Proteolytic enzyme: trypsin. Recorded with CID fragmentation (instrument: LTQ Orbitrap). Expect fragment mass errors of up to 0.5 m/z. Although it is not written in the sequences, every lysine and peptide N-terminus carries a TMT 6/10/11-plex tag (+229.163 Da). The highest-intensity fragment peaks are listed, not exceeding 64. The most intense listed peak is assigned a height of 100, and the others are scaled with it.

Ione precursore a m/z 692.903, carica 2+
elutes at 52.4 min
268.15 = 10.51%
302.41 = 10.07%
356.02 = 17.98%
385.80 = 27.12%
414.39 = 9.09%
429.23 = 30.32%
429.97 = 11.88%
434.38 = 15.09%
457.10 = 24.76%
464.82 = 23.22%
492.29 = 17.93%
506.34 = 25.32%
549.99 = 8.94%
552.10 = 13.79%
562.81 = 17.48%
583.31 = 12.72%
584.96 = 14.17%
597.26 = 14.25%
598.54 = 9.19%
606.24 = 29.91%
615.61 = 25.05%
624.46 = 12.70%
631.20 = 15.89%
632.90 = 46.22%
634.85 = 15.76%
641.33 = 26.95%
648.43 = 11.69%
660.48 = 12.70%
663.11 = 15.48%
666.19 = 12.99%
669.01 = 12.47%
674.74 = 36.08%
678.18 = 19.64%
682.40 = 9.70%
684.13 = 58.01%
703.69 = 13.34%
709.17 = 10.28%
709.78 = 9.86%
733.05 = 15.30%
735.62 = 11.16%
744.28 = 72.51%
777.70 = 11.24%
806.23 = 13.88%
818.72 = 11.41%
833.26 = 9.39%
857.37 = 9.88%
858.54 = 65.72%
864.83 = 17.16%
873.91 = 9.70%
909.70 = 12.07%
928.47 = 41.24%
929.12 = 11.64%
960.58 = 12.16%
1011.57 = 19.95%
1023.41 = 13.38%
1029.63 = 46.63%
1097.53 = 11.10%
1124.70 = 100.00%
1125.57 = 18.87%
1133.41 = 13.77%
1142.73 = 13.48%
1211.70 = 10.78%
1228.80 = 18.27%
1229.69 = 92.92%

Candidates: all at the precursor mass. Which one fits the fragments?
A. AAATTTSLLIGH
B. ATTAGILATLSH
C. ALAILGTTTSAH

ATTAGILATLSH, listed as B.

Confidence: almost certain, 99%
Fragment assignments: 356.02 y3; 457.10 y4; 492.29 y10^2; 631.20 b5; 641.33 y6; 684.13 p-H2O^2; 744.28 b6; 857.37 b7; 928.47 b8; 1011.57 b9-H2O; 1029.63 b9; 1124.70 b10-H2O; 1125.57 b10-H2O M+1; 1142.73 b10; 1211.70 b11-H2O; 1229.69 b11